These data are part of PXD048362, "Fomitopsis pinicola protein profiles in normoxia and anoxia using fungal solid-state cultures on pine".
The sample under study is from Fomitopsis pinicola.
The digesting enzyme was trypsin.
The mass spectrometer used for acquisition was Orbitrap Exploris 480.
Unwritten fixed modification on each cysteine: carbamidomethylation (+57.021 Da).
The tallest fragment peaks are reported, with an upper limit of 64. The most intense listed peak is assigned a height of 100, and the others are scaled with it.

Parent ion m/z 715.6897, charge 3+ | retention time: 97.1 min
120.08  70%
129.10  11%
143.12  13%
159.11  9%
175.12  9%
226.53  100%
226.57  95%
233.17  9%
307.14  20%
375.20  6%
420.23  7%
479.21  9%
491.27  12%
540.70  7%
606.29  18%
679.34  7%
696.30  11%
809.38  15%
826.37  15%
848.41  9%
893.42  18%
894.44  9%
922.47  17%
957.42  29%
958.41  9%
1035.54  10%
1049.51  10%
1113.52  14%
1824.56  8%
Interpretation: GDESGLHIIIFDELDAICK 99%
PTMs: only the fixed ones
Molecular formula: C94H149N23O32S
Calculated monoisotopic mass: 2144.0460 Da
Error: +0.6 ppm
Matched intensity: 35%
Neutral mass: 2144.047 Da
What each peak is: [(307.14, "y2"), (420.23, "y3"), (491.27, "y4"), (606.29, "y5"), (848.41, "y7"), (696.30, "b7"), (809.38, "b8"), (922.47, "b9"), (1035.54, "b10"), (129.10, "y1-H2O"), (120.08, "imm. F")]
Probable co-eluting peptide: GLFGVMM(+15.99)EVFER (2+, m/z 715.84): y1 175.12, b4 375.20, y5 679.34, y6 826.37, y7 957.42, y9 1113.52